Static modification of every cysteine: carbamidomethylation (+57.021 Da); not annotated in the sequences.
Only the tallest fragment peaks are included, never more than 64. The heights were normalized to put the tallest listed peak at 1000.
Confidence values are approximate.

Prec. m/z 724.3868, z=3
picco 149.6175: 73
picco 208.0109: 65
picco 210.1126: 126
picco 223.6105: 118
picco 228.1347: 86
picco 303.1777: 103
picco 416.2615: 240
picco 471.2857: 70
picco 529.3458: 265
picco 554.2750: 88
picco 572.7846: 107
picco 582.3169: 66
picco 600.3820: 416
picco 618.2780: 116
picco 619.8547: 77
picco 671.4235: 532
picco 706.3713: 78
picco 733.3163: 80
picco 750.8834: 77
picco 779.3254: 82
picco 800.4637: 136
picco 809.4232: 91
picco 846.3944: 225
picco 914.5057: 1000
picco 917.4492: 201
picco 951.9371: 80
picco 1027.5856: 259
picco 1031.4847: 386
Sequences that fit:
1) TPGFSGADLANLLNEAAILAGR	99%
Monoisotopic mass: 2170.1382 Da | Error: +0.2 ppm | Explained intensity: 71% | Bonds covered: 11 of 21
Interpreted peaks: a3 228.1347, y3 303.1777, y4 416.2615, y5 529.3458, y6 600.3820, y7 671.4235, b8 733.3163, y8 800.4637, b9 846.3944, y9 914.5057, y10 1027.5856, b11 1031.4847

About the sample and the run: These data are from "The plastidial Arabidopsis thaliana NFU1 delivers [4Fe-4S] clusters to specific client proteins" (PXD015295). The biological source of the sample is Arabidopsis thaliana. Protease used: trypsin. The instrument was Q Exactive. Peaks come from MaxQuant's processed lists, in which most multiply charged fragments are given as 1+.